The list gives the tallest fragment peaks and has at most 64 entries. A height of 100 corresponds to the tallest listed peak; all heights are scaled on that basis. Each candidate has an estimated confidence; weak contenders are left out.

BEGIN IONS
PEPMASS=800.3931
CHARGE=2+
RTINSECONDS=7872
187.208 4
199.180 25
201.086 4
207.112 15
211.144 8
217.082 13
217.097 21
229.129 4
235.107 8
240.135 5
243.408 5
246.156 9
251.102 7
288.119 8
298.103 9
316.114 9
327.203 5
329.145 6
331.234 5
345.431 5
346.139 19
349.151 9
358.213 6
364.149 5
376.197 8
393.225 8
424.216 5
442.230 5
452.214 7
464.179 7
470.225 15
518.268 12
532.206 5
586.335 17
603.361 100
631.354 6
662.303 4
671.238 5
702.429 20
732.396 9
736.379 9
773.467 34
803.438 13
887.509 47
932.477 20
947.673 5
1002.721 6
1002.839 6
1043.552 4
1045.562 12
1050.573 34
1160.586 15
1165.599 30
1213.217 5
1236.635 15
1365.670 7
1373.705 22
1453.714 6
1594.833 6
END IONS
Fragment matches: 201.09 is internal EA, 207.11 is a2+, 211.14 is internal PI, 217.08 is internal SE, 217.10 is b2-H2O+, 229.13 is y2-NH3+, 235.11 is b2+, 246.16 is y2+, 288.12 is internal SEA, 298.10 is internal EAD-H2O, 316.11 is internal EAD, 346.14 is b3-H2O+, 349.15 is internal YNA, 358.21 is internal PIF, 364.15 is b3+, 376.20 is y3-NH3+, 393.23 is y3+, 464.18 is internal ADYN, 532.21 is b5-H2O+, 586.34 is y5-NH3+, 603.36 is y5+, 702.43 is y6+, 773.47 is y7+, 887.51 is y8+, 1050.57 is y9+, 1165.60 is y10+, 1236.64 is y11+, 1365.67 is y12+
Matches: {"FSEADYNAVPIFAR": "99%"}
Modifications: none
Chemical formula: C74H106N18O22
Share of listed intensity explained: 65%
Cleavages seen: 10 of 13
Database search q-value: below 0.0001
Species: Chlorobaculum tepidum
Probably mixed in: LIGGVDLEATLASGQR, charge 2, m/z 800.44; its peaks: 518.27 is y5+, 631.35 is y6+, 732.40 is y7+, 803.44 is y8+, 932.48 is y9+, 1045.56 is y10+, 1160.59 is y11+, 1373.71 is y14+

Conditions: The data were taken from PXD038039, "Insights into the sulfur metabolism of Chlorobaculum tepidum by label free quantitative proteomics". This one is from Chlorobaculum tepidum TLS. Experimental condition: material: whole cell lysate; time: 40 hours post incubation. Proteolytic enzyme: trypsin. Fragmentation technique: HCD.